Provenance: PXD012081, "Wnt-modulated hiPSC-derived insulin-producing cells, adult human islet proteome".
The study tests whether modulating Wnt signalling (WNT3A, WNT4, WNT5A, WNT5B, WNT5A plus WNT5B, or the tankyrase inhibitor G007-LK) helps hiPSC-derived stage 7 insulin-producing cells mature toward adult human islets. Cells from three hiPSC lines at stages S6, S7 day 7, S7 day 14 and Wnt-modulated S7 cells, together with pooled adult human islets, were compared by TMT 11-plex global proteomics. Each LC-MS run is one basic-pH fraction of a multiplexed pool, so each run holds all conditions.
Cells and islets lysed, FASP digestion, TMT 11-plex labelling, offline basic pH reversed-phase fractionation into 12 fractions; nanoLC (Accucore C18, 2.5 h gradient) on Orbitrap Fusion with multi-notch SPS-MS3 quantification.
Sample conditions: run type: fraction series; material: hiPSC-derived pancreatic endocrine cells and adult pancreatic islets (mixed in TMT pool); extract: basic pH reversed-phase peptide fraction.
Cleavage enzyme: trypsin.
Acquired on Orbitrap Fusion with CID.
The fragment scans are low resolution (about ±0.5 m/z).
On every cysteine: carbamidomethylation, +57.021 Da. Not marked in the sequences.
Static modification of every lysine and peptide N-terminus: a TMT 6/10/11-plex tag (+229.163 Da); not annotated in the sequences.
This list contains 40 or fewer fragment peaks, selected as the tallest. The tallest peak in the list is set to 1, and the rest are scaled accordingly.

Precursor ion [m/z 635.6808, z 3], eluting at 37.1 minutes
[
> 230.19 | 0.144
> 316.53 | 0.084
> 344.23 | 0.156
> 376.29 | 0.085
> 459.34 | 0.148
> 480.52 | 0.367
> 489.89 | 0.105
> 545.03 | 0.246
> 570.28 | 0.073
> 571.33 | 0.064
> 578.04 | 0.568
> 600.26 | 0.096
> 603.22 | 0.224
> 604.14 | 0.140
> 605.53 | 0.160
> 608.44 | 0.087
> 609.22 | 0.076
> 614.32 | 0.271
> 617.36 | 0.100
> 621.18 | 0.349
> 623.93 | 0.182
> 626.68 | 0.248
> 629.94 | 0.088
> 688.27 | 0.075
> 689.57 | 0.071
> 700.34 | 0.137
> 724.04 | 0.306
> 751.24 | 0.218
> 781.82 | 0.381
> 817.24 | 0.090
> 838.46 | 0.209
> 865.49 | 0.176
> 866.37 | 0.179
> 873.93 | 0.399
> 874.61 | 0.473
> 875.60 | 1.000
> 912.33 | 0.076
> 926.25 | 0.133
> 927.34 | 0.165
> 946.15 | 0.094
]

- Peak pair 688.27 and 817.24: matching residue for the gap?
  The match is glutamate (E): gap 128.97, residue mass 129.04.

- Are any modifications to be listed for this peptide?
  No modification to report.

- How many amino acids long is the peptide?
  The peptide is 13 residues long.

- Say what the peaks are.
  316.53  y3 2+
480.52  y7 2+
545.03  y8 2+
781.82  y12 2+
688.27  b4
817.24  b5
866.37  b12 2+
614.32  y3-NH3
629.94  p-H2O 3+

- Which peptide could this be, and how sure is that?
  1. LGCQEEGAAEVKR | almost certain, 99%

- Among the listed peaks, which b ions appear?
  b4, b5 and b12.

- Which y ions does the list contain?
  y3, y7, y8 and y12.

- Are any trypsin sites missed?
  1, after K12.

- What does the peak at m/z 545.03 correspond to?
  Ion: y8 2+. m/z: 545.03. Corresponds to the last 8 residues (EGAAEVKR), charge 2+.